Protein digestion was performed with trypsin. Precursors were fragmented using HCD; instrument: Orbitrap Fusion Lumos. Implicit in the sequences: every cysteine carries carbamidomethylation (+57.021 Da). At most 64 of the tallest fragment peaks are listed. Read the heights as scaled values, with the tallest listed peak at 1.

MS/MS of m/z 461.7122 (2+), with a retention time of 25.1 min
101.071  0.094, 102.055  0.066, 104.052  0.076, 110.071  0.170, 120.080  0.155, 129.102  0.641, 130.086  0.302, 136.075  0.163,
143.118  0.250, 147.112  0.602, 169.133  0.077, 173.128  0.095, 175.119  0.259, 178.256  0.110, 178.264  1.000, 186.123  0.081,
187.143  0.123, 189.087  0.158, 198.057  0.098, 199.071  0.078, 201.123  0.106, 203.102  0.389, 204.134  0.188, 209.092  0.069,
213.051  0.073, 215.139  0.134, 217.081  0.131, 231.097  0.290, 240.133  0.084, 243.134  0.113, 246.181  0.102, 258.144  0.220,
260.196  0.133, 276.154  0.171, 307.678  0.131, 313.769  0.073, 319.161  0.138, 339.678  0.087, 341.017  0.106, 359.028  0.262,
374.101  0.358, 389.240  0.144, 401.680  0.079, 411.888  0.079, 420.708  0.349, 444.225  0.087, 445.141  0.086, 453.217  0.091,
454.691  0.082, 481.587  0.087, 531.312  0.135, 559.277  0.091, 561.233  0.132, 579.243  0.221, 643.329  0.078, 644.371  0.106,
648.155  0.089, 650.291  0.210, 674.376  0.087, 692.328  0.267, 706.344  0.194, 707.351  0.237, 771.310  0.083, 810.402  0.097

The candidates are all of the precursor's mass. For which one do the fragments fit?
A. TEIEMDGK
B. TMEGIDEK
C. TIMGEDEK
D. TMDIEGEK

Option: A; peptide: TEIEMDGK.

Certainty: very strong, 99%
What each peak is: y1 at 147.11; y2 at 204.13; y3 at 319.16; y5 at 579.24; y6 at 692.33; b2 at 231.10; y1-H2O at 129.10; y1-NH3 at 130.09; y2-H2O at 186.12; y5-H2O at 561.23; a2 at 203.10; immonium E at 102.06; immonium M at 104.05